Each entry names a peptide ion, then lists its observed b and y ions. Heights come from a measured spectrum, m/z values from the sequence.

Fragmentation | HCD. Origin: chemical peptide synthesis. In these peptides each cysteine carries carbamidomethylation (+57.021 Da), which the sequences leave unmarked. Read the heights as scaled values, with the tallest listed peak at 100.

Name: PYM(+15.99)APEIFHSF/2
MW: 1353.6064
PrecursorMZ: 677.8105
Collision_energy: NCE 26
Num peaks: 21
166.086 45 y1
253.118 10 y2
261.123 46 b2
390.177 32 y3
408.159 70 b3
438.716 2 y7++
479.196 57 b4
537.246 17 y4
547.752 6 y9++
551.755 47 b9++
595.271 38 b10++
629.284 19 y10++
650.330 16 y5
705.291 12 b6
779.372 3 y6
818.375 18 b7
876.425 100 y7
947.462 65 y8
965.444 33 b8
1094.498 65 y9
1257.561 15 y10

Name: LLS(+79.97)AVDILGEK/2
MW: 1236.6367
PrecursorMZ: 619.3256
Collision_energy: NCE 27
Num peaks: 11
147.113 8 y1
227.175 43 b2
333.177 26 y3
394.174 11 b3
446.261 16 y4
559.345 9 y5
562.784 13 y10++
674.372 43 y6
773.440 31 y7
844.477 25 y8
1011.476 100 y9

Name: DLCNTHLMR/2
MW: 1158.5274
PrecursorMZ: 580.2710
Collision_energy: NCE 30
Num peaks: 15
175.119 39 y1
229.118 22 b2
278.655 5 y4++
306.159 28 y2
389.149 17 b3
419.243 32 y3
466.215 95 y7++
522.758 37 y8++
556.302 53 y4
604.240 7 b5
657.350 35 y5
741.298 10 b6
771.393 91 y6
854.383 10 b7
931.424 100 y7

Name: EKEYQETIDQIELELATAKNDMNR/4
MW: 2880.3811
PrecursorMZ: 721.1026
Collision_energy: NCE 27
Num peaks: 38
175.119 3 y1
258.145 2 b2
387.187 4 b3
420.202 4 y3
454.703 3 b7++
475.230 4 y8++
502.252 4 y13+++
510.748 7 y9++
511.245 8 b8++
550.251 3 b4
567.290 10 y10++
568.759 5 b9++
620.976 3 y16+++
631.812 23 y11++
632.788 10 b10++
649.272 5 y5
678.309 4 b5
688.354 43 y12++
735.367 3 y19+++
752.875 100 y13++
777.367 5 y6
807.352 7 b6
809.417 49 y14++
821.403 2 b21+++
848.404 3 y7
873.446 16 y15++
875.422 4 y22+++
908.400 11 b7
930.960 50 y16++
931.457 48 b15++
949.452 8 y8
987.502 13 y17++
1020.489 6 y9
1021.484 12 b8
1038.026 4 y18++
1133.573 4 y10
1136.511 7 b9
1264.569 7 b10

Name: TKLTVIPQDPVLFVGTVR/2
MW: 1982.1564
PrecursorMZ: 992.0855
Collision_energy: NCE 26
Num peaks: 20
175.119 1 y1
230.150 5 b2
343.234 5 b3
432.257 2 y4
444.282 4 b4
531.325 1 y5
543.350 20 b5
656.434 66 b6
664.372 4 y12++
678.393 2 y6
720.914 2 y13++
753.487 1 b7
987.599 20 y9
996.572 10 b9
1102.625 2 y10
1230.684 2 y11
1327.737 100 y12
1440.821 17 y13
1539.889 3 y14
1640.937 2 y15

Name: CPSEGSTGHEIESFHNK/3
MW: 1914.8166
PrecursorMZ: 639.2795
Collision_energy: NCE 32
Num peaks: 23
147.113 25 y1
258.091 28 b2
261.156 66 y2
345.123 31 b3
381.182 7 y6++
398.215 28 y3
457.177 36 b9++
474.165 8 b4
521.698 71 b10++
570.775 25 y9++
578.240 11 b11++
599.286 14 y10++
632.315 35 y5
649.810 9 y11++
686.278 15 b13++
721.837 93 y13++
761.358 52 y6
786.358 26 y14++
829.874 100 y15++
874.442 61 y7
878.400 44 y16++
1003.484 53 y8
1140.543 10 y9

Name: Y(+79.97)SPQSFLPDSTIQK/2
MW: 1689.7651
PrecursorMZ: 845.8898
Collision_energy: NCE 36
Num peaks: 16
147.113 8 y1
275.171 16 y2
331.069 7 b2
388.255 11 y3
394.711 1 y7++
428.122 2 b3
489.303 9 y4
556.180 5 b4
576.335 25 y5
680.859 6 y12++
691.362 6 y6
788.415 100 y7
901.499 27 y8
1048.567 15 y9
1135.599 35 y10
1263.658 1 y11